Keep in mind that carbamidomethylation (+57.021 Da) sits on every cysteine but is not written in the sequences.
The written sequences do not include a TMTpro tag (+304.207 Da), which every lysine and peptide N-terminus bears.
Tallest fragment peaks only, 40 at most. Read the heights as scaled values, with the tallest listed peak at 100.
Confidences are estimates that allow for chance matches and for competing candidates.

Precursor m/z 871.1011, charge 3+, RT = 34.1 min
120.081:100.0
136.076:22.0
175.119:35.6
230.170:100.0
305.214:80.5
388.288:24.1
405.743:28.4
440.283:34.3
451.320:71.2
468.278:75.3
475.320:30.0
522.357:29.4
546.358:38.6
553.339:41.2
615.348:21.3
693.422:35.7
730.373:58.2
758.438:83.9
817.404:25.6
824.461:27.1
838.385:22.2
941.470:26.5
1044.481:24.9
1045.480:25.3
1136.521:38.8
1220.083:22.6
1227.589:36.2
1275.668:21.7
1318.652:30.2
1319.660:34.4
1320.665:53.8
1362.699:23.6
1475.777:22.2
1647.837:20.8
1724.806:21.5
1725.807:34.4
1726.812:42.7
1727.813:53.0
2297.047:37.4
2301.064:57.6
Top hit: none found

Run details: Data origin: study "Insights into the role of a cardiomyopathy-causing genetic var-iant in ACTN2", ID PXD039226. Organism of origin: Mus musculus. Sample conditions: strain: C57BL/6J; material: embryonic heart ventricle; time: embryonic day 15.5; multiplexed genotypes: wild type and homozygous Actn2 p.Met228Thr (6 each). Proteins were cut into peptides with trypsin. The peptides were measured on Q Exactive HF.